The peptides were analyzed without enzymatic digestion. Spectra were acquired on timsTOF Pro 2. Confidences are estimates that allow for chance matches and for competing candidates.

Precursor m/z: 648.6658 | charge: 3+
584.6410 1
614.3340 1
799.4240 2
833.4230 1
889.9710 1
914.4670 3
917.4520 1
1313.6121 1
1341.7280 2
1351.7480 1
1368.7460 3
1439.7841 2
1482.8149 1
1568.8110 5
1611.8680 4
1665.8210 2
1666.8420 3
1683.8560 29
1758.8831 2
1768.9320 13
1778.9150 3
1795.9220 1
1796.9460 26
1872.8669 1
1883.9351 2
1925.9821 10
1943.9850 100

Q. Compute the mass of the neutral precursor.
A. It is 1942.976 Da, since (m/z − 1.00728) × 3 gives that value.

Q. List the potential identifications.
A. ANESRLKDINKVAEDLE
Estimated probability: 99%
Lower-ranked matches: none found

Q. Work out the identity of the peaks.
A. 799.4240: b7, 833.4230: b15-H2O 2+, 889.9710: b16-H2O 2+, 914.4670: b8, 917.4520: y8, 1351.7480: b12-NH3, 1368.7460: b12, 1439.7841: b13, 1568.8110: b14, 1611.8680: y14-H2O, 1665.8210: b15-H2O, 1666.8420: b15-NH3, 1683.8560: b15, 1758.8831: y15, 1768.9320: a16, 1778.9150: b16-H2O, 1796.9460: b16, 1943.9850: prec

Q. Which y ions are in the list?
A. y8 and y15.

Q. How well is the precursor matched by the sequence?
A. Since the calculated m/z is 648.6726, the error works out to -10.5 ppm.

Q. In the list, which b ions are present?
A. b7, b8, b12, b13, b14, b15 and b16.